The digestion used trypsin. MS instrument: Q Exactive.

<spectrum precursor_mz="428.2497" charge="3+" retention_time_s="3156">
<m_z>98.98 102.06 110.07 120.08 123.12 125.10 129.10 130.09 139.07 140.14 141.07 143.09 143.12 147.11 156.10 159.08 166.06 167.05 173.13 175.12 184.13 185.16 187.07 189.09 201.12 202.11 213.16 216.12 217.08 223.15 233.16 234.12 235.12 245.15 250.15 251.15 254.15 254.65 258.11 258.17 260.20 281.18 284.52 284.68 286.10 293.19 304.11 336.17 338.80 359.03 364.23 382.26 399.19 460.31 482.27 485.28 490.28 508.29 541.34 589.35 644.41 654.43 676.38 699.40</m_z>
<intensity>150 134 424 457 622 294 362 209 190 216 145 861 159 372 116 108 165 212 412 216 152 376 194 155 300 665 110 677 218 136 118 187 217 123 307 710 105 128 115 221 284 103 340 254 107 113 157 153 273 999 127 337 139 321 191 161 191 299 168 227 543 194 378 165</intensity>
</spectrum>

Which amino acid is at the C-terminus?
Lysine (K)

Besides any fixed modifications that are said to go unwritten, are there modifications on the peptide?
No.

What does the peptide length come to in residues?
12 amino acid residues.

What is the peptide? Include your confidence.
LHLGSVSESLLK
Match probability: 0.99

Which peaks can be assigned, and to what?
102.06 imm(E), 110.07 imm(H), 129.10 y1-18, 130.09 y1-17, 147.11 y1, 223.15 a2, 251.15 b2, 260.20 y2, 286.10 int SES-18, 304.11 int SES, 364.23 b3, 460.31 y4, 490.28 b5-18, 508.29 b5, 589.35 y5, 676.38 y6

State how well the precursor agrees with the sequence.
m/z calculated: 428.2504. Resulting error: -1.5 ppm.

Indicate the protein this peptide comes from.
Putative Universal stress protein (NITMOv2_3861, A0A0K2GH07), residues 276 to 287.

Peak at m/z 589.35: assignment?
m/z 589.35 is identified as y5, representing the last 5 residues (ESLLK), charge 1+.